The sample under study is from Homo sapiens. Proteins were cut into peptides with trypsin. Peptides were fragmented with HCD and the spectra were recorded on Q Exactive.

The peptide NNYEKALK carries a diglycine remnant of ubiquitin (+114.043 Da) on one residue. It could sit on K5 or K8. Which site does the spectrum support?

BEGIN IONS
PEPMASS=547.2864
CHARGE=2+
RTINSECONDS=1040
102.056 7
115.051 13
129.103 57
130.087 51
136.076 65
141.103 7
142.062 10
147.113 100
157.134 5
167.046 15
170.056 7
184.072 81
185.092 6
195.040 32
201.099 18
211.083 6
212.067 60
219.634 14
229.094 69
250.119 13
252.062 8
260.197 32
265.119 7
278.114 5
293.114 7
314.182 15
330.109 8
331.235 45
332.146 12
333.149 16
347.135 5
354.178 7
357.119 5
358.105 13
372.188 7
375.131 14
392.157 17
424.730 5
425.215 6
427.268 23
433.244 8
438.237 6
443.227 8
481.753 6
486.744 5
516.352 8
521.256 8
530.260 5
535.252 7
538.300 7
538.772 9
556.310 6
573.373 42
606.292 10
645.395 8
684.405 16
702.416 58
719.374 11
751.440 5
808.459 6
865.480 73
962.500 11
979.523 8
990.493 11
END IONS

Putting the modification on K5 matches y1 at 147.113, y2 at 260.197 and y3 at 331.235; putting it on K8 does not. The answer is K5, corresponding to NNYEK[+114.0429]ALK.

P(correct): 0.99
Annotation:
147.113,y1 +K
260.197,y2 +L
331.235,y3 +A
573.373,y4 +K[+114.0429]
702.416,y5 +E
865.480,y6 +Y
433.244,y6++
979.523,y7 +N
229.094,b2 +NN
392.157,b3 +Y
129.103,y1-H2O
130.087,y1-NH3
684.405,y5-H2O
424.730,y6-NH3++
962.500,y7-NH3
481.753,y7-NH3++
211.083,b2-H2O
212.067,b2-NH3
375.131,b3-NH3
201.099,a2
538.772,prec-NH3++
250.119,internal NY-CO
265.119,internal YE-CO
278.114,internal NY
293.114,internal YE
314.182,internal K[+114.0429]A
354.178,internal EK[+114.0429]-H2O
372.188,internal EK[+114.0429]
425.215,internal EK[+114.0429]A-H2O
427.268,internal K[+114.0429]AL
443.227,internal EK[+114.0429]A
535.252,internal YEK[+114.0429]
556.310,internal EK[+114.0429]AL
606.292,internal YEK[+114.0429]A
102.056,Imm-E
136.076,Imm-Y